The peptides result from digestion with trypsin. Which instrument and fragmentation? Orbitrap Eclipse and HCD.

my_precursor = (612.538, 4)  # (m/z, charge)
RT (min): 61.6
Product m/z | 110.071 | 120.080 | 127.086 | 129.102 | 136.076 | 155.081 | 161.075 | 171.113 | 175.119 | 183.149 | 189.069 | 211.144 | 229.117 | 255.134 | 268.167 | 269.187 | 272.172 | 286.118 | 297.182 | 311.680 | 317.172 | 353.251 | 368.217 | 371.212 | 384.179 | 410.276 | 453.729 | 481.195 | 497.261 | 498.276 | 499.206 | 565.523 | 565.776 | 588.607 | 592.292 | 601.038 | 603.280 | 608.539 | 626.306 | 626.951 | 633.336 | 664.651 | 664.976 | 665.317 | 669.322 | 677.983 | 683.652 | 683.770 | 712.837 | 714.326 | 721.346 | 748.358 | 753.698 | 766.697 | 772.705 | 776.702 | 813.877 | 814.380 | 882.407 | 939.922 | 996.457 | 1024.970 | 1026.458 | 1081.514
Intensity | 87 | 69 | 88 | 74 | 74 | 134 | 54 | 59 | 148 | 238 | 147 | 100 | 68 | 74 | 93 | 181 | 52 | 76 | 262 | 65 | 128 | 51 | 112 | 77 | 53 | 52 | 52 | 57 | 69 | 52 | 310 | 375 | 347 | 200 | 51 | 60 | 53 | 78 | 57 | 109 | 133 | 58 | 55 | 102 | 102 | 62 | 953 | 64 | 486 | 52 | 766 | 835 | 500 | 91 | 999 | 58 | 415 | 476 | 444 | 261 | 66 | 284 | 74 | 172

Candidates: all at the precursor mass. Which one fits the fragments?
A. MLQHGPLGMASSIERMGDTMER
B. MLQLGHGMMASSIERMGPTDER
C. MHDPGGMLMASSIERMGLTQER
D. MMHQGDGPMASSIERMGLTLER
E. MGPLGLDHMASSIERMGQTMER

E - MGPLGLDHMASSIERMGQTMER. Count of matched b and y ions: 2 for A, 2 for B, 3 for C, 2 for D and 18 for E.

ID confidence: firm, 99%
Fragment annotation:
ion	m/z
y21^3+	772.705
y18^3+	683.652
y13^2+	748.358
y19^3+	721.346
y20^3+	753.698
y12^2+	712.837
y14^2+ iso1	814.380
y15^2+	882.407
y14^2+	813.877
y20^4+	565.523
y20^4+ iso1	565.776
y18^2+	1024.970
y16^2+	939.922
PL-28 internal	183.149
y15^3+	588.607
y19^2+	1081.514
y1	175.119
b2	189.069
GP internal	155.081
PLGLDH internal	633.336
y16^3+	626.951
y11^2+	669.322
PL internal	211.144
GPL internal	268.167
GP-28 internal	127.086
immonium H	110.071
LD internal	229.117
y17^2+	996.457
LG internal	171.113
y17^3+	664.651
a2	161.075